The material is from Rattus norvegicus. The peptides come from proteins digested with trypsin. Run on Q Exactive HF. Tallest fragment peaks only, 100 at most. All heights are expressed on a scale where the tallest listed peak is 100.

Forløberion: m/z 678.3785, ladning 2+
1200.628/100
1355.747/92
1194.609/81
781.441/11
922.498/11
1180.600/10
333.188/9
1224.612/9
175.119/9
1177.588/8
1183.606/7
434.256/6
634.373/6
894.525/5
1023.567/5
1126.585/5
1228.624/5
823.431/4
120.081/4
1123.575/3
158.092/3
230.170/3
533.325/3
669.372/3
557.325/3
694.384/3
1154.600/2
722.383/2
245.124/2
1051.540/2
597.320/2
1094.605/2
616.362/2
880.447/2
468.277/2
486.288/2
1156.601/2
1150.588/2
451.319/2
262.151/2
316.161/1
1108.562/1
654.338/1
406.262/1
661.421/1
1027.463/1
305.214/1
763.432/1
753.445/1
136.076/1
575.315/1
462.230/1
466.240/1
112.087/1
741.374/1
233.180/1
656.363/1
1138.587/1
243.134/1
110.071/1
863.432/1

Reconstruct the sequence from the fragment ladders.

A precursor at m/z 678.3785 with charge 2+ means a neutral mass of 1354.742 Da.

With water plus a proton (19.018) as the starting point, the y ladder from the C-terminus reads:
y1 175.119: +156.101 = R
y2 262.151: +87.032 = S
y3 333.188: +71.037 = A
y4 462.230: +129.042 = E
y5 575.315: +113.085 = L/I
y6 722.383: +147.068 = F
y7 823.431: +101.048 = T
y8 922.498: +99.067 = V
From the last y ion to the whole peptide (MH+): 433.25 = E with the terminal +304.21

Reading the b ions from the N-terminus, with a proton (1.007) as the start:
b1 434.256: +433.249 = E with the terminal +304.21
b2 533.325: +99.069 = V
b3 634.373: +101.048 = T
b4 781.441: +147.068 = F
b5 894.525: +113.084 = L/I
b6 1023.567: +129.042 = E
b7 1094.605: +71.038 = A
What is left from the last b ion to MH+ less water: 243.13 = a gap that fits R + S (order open)

Result: [TMTpro]-EVTFLEASR, 1354.742 Da (calculated). These steps cannot tell L from I.

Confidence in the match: confident, 99%
Interpreted peaks: 175.119 y1; 262.151 y2; 333.188 y3; 462.230 y4; 575.315 y5; 722.383 y6; 823.431 y7; 922.498 y8; 434.256 b1; 533.325 b2; 634.373 b3; 781.441 b4; 894.525 b5; 1023.567 b6; 1094.605 b7; 158.092 y1-NH3; 245.124 y2-NH3; 316.161 y3-NH3; 616.362 b3-H2O; 763.432 b4-H2O; 406.262 a1; 753.445 a4; 669.372 precursor-H2O 2+; 1355.747 precursor; 112.087 immonium R-NH3; 120.081 immonium F; 305.214 intact tag